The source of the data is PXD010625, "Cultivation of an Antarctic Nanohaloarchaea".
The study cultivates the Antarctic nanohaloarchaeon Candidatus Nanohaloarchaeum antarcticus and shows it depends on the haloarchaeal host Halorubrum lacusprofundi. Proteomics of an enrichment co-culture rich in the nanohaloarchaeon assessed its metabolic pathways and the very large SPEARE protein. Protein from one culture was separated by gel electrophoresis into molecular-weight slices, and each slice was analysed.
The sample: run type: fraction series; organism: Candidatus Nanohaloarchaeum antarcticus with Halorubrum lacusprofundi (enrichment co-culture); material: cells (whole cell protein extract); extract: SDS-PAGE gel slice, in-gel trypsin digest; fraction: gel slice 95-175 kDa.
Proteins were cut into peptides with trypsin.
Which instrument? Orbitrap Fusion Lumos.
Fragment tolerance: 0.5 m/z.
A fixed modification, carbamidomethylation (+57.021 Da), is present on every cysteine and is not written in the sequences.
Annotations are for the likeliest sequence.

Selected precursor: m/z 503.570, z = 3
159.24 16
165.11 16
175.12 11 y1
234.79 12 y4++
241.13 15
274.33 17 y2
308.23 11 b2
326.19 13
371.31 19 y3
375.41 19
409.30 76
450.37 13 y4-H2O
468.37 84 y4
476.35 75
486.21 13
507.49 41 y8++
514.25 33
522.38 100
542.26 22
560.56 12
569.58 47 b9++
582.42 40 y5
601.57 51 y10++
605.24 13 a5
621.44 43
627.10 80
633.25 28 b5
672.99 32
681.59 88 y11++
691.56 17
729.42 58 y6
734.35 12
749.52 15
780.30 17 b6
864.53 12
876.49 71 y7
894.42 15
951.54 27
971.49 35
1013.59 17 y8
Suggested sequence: FCGMHFFNPPVR
Estimated probability: 0.99
Mods: only the fixed ones
Calculated monoisotopic mass: 1507.6853 Da
Cleavages seen: 10 of 11